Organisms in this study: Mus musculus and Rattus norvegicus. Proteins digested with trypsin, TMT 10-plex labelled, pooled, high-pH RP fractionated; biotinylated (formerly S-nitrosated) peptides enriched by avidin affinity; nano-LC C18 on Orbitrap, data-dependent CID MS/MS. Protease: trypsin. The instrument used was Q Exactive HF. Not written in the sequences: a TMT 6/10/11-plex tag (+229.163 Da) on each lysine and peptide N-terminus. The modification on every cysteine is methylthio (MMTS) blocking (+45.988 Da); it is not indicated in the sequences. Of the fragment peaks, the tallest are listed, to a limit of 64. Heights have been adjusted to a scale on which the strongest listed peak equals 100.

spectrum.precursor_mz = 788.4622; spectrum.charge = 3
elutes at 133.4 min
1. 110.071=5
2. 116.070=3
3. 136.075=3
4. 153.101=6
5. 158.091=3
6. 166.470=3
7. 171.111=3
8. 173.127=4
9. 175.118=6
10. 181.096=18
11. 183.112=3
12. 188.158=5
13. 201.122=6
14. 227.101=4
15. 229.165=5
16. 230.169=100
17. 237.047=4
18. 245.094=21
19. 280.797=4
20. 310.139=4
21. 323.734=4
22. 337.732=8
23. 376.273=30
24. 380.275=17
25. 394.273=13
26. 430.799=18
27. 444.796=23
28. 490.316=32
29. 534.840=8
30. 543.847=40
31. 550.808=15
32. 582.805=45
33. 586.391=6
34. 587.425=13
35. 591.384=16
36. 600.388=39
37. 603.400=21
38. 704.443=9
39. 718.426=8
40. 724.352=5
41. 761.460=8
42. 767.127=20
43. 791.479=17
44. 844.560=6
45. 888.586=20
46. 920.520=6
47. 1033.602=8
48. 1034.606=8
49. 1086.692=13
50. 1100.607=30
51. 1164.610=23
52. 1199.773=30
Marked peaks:
376.273 → y1 +K
490.316 → y2 +N
603.400 → y3 +L
704.443 → y4 +T
791.479 → y5 +S
920.520 → y6 +E
1164.610 → y8 +PM[Oxidation]
582.805 → y8 2+
587.425 → b1 +K
337.732 → b2 2+ +S
394.273 → b3 2+ +L
888.586 → b4 +T
444.796 → b4 2+
1086.692 → b6 +PT
543.847 → b6 2+
1199.773 → b7 +L
600.388 → b7 2+
1100.607 → y8-CH4SO
550.808 → y8-CH4SO 2+
534.840 → b6-H2O 2+
591.384 → b7-H2O 2+
767.127 → parent-CH4SO 3+
173.127 → SL-CO internal
183.112 → SL-H2O internal
201.122 → SL internal
245.094 → PM[Oxidation] internal
230.169 → whole tag
Proposed peptide: KSLTPTLPM[Oxidation]ESTLNK - confident, 99%
Calculated monoisotopic mass: 2362.3750 Da | Error: -4.3 ppm | Matched intensity: 79% | Source protein: Calpastatin (Cast, P27321) | Protein positions: 170-184 | Measured neutral mass: 2362.365 Da